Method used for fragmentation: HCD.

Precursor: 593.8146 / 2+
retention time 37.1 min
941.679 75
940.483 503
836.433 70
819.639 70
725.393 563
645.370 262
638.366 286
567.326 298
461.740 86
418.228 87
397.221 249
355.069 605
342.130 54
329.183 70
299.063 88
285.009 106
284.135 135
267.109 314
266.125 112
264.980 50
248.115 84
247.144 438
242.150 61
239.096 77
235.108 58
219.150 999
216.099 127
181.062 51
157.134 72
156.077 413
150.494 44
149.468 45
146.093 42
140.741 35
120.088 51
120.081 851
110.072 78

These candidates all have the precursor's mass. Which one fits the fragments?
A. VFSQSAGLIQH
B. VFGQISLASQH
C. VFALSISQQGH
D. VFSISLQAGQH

A
Ion matches (b and y): 8 for A, 4 for B, 3 for C and 4 for D.

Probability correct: 99%
Assigned peaks:
| m/z | ion |
|---|---|
| 156.08 | y1 |
| 284.14 | y2 |
| 397.22 | y3 |
| 567.33 | y5 |
| 638.37 | y6 |
| 725.39 | y7 |
| 940.48 | y9 |
| 247.14 | b2 |
| 266.13 | y2-18 |
| 267.11 | y2-17 |
| 836.43 | y8-17 |
| 418.23 | y8-18^2 |
| 461.74 | y9-18^2 |
| 219.15 | a2 |
| 216.10 | SQ internal |
| 235.11 | FS internal |
| 242.15 | IQ internal |
| 329.18 | SAGL internal |
| 110.07 | H immonium |
| 120.08 | F immonium |